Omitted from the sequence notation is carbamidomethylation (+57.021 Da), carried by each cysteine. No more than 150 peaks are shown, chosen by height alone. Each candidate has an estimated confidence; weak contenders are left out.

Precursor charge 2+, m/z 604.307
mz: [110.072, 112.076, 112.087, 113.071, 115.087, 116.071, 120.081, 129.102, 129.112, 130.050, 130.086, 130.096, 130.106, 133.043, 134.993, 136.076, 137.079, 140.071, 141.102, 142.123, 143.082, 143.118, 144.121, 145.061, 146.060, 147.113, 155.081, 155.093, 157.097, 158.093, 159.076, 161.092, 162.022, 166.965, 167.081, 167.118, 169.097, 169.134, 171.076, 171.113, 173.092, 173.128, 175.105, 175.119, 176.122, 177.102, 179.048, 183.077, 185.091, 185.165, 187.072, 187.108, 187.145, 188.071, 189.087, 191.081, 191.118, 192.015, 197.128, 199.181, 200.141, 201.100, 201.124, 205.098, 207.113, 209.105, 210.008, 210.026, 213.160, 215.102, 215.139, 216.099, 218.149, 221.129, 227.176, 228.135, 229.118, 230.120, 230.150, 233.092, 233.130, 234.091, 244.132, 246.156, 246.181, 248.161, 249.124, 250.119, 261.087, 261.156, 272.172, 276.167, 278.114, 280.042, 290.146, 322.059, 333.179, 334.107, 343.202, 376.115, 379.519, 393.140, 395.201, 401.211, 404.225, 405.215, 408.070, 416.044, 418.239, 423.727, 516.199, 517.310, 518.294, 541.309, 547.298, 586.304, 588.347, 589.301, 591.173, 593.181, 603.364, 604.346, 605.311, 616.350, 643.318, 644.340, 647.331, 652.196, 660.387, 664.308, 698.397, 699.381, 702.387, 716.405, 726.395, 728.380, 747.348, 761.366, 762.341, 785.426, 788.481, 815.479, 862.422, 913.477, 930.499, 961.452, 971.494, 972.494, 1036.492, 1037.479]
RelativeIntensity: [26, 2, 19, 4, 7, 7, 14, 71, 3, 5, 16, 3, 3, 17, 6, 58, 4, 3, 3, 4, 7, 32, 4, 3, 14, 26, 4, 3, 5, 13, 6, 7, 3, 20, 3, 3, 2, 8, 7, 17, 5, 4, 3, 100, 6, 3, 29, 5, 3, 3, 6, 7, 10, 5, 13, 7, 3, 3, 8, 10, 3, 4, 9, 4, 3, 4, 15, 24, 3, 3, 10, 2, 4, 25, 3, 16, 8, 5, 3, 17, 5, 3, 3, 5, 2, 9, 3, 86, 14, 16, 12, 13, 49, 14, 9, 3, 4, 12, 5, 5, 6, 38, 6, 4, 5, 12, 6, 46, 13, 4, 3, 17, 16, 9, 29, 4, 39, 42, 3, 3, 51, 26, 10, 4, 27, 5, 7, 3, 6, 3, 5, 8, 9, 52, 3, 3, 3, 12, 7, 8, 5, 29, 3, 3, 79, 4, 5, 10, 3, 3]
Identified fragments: 175.119 [y_1 +R] | 290.146 [y_2 +D] | 418.239 [y_3 +K] | 517.310 [y_4 +V] | 588.347 [y_5 +A] | 716.405 [y_6 +Q] | 815.479 [y_7 +V] | 930.499 [y_8 +D] | 278.114 [b_2 +NY] | 393.140 [b_3 +D] | 158.093 [y_1-NH3] | 401.211 [y_3-NH3] | 698.397 [y_6-H2O] | 699.381 [y_6-NH3] | 913.477 [y_8-NH3] | 261.087 [b_2-NH3] | 376.115 [b_3-NH3] | 250.119 [a_2] | 112.087 [R-NH3 immonium] | 129.112 [R immonium] | 136.076 [Y immonium] | 137.079 [Y immonium 13C] | 176.122 [y_1 13C]
Top candidate: NYDVQAVKDR
Chance of being right: 99%
Mods: none
Theoretical neutral mass: 1206.5993 Da
Cleavages seen: 8 of 9
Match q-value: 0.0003

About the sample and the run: Species of origin: Synechococcus elongatus PCC 7942 = FACHB-805. Experimental condition: strain: PCC 7942; material: cells; genotype: sucrose export strain (CscB-SPS); extract: streptavidin-enriched biotinylated proteins; comparison: RpaA-APEX2 bait versus parent strain without fusion. The peptides result from digestion with trypsin. Spectrometer: Q Exactive. Fragments with a clear isotope pattern were recalculated as singly charged ions.